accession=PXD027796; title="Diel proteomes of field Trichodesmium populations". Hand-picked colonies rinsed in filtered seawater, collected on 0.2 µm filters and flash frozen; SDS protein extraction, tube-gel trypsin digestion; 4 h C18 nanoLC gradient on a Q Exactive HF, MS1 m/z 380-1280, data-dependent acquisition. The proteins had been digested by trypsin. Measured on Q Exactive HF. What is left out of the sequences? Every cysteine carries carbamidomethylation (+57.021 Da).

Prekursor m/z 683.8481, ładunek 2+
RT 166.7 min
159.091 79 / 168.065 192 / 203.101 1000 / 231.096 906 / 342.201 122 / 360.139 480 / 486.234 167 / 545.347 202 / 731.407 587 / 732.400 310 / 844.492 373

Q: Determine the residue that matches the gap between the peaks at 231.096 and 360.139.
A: Gap of 129.043 observed, consistent with residue mass 129.043 for glutamate (E).

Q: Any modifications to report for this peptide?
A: Nope.

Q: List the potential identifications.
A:
* TEEYIGEWLVK (99%)

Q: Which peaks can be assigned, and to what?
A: 203.101 (a2), 231.096 (b2), 731.407 (y6), 360.139 (b3), 844.492 (y7), 545.347 (y4), 486.234 (int(IGEW)), 159.091 (imm(W))

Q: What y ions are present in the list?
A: y4, y6 and y7.

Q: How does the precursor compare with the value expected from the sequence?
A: Taking 683.8481 as the calculated m/z, the error equals 0.0 ppm.

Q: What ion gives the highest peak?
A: The signal at m/z 203.101 corresponds to a2, namely the first 2 residues (TE), charge 1+, minus CO.